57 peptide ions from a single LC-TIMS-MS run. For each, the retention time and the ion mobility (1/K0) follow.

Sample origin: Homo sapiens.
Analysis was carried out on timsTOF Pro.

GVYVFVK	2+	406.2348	44.7	0.792
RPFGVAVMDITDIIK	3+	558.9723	85.4	0.794
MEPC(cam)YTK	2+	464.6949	19.4	0.809
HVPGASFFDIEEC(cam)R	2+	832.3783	59.9	1.063
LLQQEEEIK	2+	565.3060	33.4	0.918
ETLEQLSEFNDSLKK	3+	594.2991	56.7	0.877
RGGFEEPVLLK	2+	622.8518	46.7	0.955
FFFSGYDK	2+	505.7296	55.8	0.835
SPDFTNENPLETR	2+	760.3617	51.5	1.024
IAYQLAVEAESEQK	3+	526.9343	50.0	0.845
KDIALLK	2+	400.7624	27.3	0.780
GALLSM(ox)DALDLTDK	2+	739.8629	66.1	1.020
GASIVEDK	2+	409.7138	16.5	0.760
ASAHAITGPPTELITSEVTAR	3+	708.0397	61.6	0.912
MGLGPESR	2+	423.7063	26.5	0.781
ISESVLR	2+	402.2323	29.7	0.771
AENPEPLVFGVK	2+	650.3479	58.5	0.963
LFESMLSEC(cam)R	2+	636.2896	57.9	0.942
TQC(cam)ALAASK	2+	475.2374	13.7	0.812
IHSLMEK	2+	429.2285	17.1	0.797
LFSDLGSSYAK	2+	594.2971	49.7	0.930
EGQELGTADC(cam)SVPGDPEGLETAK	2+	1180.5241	53.7	1.234
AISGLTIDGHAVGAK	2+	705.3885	45.2	1.035
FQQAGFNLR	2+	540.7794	43.8	0.874
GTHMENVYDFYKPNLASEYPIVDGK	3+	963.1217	70.8	1.070
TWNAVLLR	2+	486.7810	56.3	0.841
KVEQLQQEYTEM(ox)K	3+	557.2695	27.5	0.818
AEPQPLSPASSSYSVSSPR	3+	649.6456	36.8	0.858
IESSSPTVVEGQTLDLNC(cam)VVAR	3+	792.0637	69.3	1.005
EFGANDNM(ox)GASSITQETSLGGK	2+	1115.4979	49.9	1.196
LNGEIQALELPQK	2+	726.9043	58.3	0.990
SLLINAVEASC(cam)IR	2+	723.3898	67.4	1.009
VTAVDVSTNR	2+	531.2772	27.0	0.852
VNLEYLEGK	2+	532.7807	48.8	0.860
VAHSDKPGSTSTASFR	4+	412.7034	17.5	0.778
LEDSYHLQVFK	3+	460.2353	50.0	0.802
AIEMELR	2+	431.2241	40.3	0.795
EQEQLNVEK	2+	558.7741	23.5	0.892
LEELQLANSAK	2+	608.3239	43.3	0.932
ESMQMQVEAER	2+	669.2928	34.6	0.945
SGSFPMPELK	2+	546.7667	56.8	0.852
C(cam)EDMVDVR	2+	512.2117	33.5	0.830
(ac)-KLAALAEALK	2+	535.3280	68.3	0.884
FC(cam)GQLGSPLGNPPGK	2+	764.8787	49.9	1.017
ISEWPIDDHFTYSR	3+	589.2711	62.5	0.862
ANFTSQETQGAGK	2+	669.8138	21.1	0.953
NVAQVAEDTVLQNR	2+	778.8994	56.4	1.028
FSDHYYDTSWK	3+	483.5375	41.8	0.779
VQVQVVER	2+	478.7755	29.8	0.826
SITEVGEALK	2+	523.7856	42.2	0.863
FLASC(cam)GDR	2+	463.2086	23.2	0.802
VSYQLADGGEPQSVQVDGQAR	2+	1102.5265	49.3	1.172
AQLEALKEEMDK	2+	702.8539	40.8	1.004
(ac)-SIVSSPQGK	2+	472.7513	28.3	0.820
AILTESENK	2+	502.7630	22.8	0.848
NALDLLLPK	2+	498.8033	74.1	0.861
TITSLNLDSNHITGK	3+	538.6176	46.8	0.836